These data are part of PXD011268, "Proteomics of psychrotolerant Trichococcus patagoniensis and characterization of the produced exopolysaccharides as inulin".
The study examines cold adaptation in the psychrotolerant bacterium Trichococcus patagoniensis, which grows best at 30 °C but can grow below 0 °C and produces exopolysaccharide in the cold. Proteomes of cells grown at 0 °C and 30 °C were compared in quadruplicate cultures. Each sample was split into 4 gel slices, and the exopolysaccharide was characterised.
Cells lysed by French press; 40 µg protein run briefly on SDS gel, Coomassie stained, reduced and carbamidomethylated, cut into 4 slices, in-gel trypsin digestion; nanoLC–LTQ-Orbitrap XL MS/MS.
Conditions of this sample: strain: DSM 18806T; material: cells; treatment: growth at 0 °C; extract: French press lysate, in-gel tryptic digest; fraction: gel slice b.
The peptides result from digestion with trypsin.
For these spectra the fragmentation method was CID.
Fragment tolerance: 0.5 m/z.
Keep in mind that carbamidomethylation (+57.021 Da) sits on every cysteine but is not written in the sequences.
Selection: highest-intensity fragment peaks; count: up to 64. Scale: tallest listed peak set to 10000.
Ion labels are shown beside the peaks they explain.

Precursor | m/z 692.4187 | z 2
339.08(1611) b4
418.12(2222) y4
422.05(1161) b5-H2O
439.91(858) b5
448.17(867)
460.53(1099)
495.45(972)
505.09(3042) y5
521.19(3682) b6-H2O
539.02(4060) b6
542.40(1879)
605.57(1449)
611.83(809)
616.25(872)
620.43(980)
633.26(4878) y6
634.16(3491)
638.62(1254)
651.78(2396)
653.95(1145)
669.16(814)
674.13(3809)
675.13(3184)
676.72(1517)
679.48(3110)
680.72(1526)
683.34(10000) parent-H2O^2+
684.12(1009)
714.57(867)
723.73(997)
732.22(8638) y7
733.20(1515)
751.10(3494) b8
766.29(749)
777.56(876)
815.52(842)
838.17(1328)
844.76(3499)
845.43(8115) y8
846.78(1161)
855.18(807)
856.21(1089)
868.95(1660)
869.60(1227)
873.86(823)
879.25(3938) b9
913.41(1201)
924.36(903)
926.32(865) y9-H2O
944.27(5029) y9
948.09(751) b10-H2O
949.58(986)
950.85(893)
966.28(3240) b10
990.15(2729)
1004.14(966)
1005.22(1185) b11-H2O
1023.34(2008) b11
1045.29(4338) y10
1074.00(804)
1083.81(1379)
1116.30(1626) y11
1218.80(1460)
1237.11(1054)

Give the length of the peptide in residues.
Residue count: 14.

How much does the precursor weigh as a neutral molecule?
1382.823 Da, found by subtracting 1.00728 from the m/z and multiplying the difference by 2.

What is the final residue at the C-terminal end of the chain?
Lysine (K).

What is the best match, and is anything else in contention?
GPIATVLVQSGTLK - 99%

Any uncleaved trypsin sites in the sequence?
No missed cleavages.

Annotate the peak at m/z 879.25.
The peak at m/z 879.25 belongs to b9, i.e. the first 9 residues (GPIATVLVQ), charge 1+.

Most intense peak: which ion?
The ion observed at m/z 683.34 is parent-H2O^2+. It represents the whole peptide after loss of water.

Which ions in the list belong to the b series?
b4, b5, b6, b8, b9, b10 and b11.